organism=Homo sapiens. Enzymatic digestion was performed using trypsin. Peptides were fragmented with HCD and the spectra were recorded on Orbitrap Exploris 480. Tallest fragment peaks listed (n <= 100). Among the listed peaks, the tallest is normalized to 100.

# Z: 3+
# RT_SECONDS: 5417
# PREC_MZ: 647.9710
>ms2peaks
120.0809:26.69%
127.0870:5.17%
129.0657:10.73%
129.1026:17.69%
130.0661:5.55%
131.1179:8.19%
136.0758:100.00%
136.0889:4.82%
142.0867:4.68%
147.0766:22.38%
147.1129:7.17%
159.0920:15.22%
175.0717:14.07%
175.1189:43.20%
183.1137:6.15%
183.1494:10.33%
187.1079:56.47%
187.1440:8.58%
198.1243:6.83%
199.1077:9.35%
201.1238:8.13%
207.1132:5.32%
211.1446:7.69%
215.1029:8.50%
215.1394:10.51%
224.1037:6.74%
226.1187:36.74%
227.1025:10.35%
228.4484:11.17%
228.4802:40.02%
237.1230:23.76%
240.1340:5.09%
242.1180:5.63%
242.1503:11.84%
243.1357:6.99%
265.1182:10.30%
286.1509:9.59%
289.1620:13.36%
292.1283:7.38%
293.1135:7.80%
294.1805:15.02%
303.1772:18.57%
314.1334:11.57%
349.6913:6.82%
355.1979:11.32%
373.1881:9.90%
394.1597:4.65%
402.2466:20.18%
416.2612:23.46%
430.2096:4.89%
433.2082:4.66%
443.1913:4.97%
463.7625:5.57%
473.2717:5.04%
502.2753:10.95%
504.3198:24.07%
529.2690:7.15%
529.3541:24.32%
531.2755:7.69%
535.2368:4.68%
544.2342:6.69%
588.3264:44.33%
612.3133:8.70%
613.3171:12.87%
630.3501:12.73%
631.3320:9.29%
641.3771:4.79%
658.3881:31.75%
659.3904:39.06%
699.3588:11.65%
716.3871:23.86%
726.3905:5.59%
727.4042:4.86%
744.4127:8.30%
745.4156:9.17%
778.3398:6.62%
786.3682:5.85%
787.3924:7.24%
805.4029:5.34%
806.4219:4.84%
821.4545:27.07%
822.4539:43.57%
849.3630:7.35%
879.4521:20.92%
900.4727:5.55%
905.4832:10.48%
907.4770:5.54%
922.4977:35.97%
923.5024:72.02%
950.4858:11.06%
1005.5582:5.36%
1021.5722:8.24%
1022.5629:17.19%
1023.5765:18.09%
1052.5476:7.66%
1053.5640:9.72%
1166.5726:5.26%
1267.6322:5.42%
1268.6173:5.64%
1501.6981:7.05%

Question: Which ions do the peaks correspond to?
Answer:
| m/z | ion |
|---|---|
| 175.1189 | y1+ +R |
| 289.1620 | y2+ +N |
| 402.2466 | y3+ +L |
| 588.3264 | y4+ +W |
| 716.3871 | y5+ +Q |
| 879.4521 | y6+ +Y |
| 950.4858 | y7+ +A |
| 1501.6981 | y12+ |
| 215.1029 | b2+ +DV |
| 286.1509 | y4-NH3++ |
| 699.3588 | y5-NH3+ |
| 187.1079 | a2+ |
| 314.1334 | internal-PES |
| 120.0809 | immonium F |
| 136.0758 | immonium Y |
| 159.0920 | immonium W |

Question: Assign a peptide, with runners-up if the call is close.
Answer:
1. DVPESFTSEAYQWLNR [high, 99%]
Likely also present: SSPQFGVTLVTYELLQR, 3+, precursor 646.68. Ions: b2+ 175.0717, y2+ 303.1772, y3+ 416.2612, y5+ 658.3881, y6+ 821.4545, y7+ 922.4977, y8+ 1021.5722